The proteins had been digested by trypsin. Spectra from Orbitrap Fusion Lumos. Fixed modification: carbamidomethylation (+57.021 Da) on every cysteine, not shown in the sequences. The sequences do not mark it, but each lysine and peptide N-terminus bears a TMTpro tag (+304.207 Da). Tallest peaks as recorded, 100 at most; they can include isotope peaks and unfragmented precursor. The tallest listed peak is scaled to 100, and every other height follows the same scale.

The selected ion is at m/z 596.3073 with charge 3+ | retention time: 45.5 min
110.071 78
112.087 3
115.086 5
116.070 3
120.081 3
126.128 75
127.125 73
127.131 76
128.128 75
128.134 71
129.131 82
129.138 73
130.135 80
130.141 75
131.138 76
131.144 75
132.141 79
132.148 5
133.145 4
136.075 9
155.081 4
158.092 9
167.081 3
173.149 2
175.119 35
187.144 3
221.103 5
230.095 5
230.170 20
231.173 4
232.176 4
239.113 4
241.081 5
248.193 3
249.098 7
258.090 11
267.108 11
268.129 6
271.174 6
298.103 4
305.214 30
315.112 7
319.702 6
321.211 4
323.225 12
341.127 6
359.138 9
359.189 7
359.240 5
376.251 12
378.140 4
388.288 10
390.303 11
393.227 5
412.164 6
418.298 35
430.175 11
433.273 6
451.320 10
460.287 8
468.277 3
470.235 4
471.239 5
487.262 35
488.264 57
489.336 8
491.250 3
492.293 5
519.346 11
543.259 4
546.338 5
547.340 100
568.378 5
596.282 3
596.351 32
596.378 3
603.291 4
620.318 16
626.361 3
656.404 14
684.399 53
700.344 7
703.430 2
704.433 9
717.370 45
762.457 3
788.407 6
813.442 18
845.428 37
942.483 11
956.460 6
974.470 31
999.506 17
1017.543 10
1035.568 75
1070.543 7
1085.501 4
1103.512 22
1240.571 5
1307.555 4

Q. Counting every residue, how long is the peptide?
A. It contains 13 residues.

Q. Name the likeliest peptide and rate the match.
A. LEHEEGAPCTAIR
Probability: 99%

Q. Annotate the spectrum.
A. 175.119 y1; 359.240 y3; 460.287 y4; 620.318 y5; 717.370 y6; 359.189 y6^2+; 788.407 y7; 845.428 y8; 974.470 y9; 1103.512 y10; 1240.571 y11; 418.298 b1; 547.340 b2; 684.399 b3; 813.442 b4; 942.483 b5; 999.506 b6; 1070.543 b7; 158.092 y1-NH3; 271.174 y2-NH3; 603.291 y5-NH3; 700.344 y6-NH3; 956.460 y9-H2O; 1085.501 y10-H2O; 543.259 y10-H2O^2+; 491.250 b6-H2O^2+; 390.303 a1; 519.346 a2; 656.404 a3; 230.095 int(PC-CO); 239.113 int(EH-CO); 249.098 int(EH-H2O); 258.090 int(PC); 267.108 int(EH); 341.127 int(PCT-H2O); 359.138 int(PCT); 430.175 int(APCT); 110.071 imm(H); 112.087 imm(R-NH3); 305.214 intact tag; 126.128 reporter ion; 127.125 reporter ion; 127.131 reporter ion; 128.128 reporter ion; 128.134 reporter ion; 129.131 reporter ion; 129.138 reporter ion; 130.135 reporter ion; 130.141 reporter ion; 131.138 reporter ion; 131.144 reporter ion; 132.141 reporter ion; 132.148 reporter ion; 133.145 reporter ion

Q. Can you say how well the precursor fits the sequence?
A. By calculation the m/z is 596.3074, which means an error of -0.2 ppm.

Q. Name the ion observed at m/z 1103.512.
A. For m/z 1103.512, the assignment is y10: the last 10 residues (EEGAPCTAIR), charge 1+.